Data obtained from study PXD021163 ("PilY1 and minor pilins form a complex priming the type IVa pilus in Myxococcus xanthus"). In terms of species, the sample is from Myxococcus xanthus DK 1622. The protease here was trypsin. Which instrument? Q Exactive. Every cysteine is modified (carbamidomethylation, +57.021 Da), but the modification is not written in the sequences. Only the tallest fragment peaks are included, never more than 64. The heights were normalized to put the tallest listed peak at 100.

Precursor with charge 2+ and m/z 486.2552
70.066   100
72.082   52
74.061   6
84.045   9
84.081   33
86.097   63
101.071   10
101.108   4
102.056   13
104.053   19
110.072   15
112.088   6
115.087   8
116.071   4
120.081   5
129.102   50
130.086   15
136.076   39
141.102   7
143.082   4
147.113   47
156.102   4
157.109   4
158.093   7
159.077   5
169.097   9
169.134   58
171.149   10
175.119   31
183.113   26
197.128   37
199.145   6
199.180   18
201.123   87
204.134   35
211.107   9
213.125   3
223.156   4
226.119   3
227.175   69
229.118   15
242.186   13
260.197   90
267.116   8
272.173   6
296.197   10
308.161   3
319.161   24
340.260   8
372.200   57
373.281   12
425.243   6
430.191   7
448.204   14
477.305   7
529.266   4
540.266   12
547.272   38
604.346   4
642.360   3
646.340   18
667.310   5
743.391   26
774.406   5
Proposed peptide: EVPVVEDGK 0.99
Modifications: none
Elemental formula: C42H70N10O16
Precursor mass error: -1.3 ppm
Explained intensity: 60%
Bonds covered: 7 of 8
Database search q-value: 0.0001
Taxon: Myxococcus xanthus
Observed mass: 970.496 Da
Stretches of unproven order: E1-V2
Ions assigned: 70.066 = immonium P, 72.082 = immonium V, 84.045 = immonium E-H2O, 84.081 = immonium K-NH3, 101.108 = immonium K, 102.056 = a1, 129.102 = y1-H2O, 130.086 = y1-NH3, 147.113 = y1, 169.134 = VP-CO internal, 171.149 = VV-CO internal, 197.128 = VP internal, 199.145 = VV internal, 201.123 = a2, 204.134 = y2, 211.107 = b2-H2O, 229.118 = b2, 296.197 = VPV internal, 308.161 = b3-H2O, 319.161 = y3, 372.200 = y7^2, 425.243 = b4, 430.191 = y4-H2O, 448.204 = y4, 529.266 = y5-H2O, 540.266 = PVVED internal, 547.272 = y5, 646.340 = y6, 743.391 = y7